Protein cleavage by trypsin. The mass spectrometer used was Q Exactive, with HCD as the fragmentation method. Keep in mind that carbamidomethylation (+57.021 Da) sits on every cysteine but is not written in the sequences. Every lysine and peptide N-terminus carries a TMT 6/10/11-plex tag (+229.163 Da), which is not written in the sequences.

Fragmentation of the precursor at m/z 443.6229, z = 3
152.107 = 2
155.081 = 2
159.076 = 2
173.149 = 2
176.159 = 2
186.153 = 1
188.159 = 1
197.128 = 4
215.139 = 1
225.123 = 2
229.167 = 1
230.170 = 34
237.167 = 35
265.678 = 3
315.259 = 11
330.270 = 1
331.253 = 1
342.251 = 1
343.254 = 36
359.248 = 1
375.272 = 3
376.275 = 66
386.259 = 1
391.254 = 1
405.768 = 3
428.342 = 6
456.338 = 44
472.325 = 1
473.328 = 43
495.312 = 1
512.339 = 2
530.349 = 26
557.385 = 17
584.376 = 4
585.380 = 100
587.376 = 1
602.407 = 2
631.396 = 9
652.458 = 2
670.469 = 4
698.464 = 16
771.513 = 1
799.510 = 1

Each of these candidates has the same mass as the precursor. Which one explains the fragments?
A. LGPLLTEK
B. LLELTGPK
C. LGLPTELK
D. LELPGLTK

B
Match counts for b and y ions: 2 for A, 11 for B, 2 for C and 3 for D.

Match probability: 0.99
Identified fragments: [(155.081, "internal GP"), (159.076, "internal TG"), (197.128, "internal LT-H2O"), (215.139, "internal LT"), (230.170, "tag ion"), (237.167, "y2++"), (265.678, "y3++"), (315.259, "a1"), (343.254, "b1"), (359.248, "y1-NH3"), (376.275, "y1"), (428.342, "a2"), (456.338, "b2"), (473.328, "y2"), (512.339, "y3-H2O"), (530.349, "y3"), (557.385, "a3"), (585.380, "b3"), (631.396, "y4"), (670.469, "a4"), (698.464, "b4"), (771.513, "a5"), (799.510, "b5")]